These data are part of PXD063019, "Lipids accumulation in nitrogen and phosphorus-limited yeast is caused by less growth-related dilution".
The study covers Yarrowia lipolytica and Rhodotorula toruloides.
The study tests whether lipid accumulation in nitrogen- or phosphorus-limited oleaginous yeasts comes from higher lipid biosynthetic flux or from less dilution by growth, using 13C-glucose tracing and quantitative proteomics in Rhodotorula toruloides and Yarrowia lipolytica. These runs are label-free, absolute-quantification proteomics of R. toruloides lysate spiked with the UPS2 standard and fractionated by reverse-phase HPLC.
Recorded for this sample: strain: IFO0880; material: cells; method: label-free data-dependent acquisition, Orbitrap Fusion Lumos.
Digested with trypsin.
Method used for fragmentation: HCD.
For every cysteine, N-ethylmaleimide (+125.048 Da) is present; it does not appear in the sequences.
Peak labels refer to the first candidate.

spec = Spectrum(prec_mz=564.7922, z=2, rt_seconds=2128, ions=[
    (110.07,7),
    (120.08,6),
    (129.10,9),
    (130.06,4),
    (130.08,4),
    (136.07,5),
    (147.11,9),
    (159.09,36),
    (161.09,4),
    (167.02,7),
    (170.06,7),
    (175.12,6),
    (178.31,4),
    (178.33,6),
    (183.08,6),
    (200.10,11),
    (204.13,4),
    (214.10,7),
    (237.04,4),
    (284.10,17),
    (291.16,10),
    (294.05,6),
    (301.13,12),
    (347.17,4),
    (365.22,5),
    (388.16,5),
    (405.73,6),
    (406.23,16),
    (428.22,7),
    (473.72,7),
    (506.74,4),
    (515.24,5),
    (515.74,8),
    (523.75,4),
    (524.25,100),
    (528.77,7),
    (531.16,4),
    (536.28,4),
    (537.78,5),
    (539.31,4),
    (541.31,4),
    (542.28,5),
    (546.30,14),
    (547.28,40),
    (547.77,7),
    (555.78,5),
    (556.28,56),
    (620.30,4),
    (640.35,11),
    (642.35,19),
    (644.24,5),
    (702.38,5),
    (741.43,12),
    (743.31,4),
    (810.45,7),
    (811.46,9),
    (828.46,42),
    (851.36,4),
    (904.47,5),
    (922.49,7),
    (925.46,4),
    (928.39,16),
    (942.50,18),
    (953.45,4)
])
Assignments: 147.11 -> y1, 204.13 -> y2, 291.16 -> y3, 428.22 -> y4, 541.31 -> y5, 642.35 -> y6, 741.43 -> y7, 828.46 -> y8, 942.50 -> y9, 301.13 -> b2, 388.16 -> b3, 129.10 -> y1-H2O, 130.08 -> y1-NH3, 810.45 -> y8-H2O, 284.10 -> b2-NH3, 555.78 -> parent-H2O++, 556.28 -> parent-NH3++, 110.07 -> H immonium, 159.09 -> W immonium
Interpretation: WNSVTLHSGK (high, 99%)
Precursor mass error: -2.2 ppm; Explained intensity: 41%; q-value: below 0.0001; Measured neutral mass: 1127.570 Da; Specificity: one end was not made by the enzyme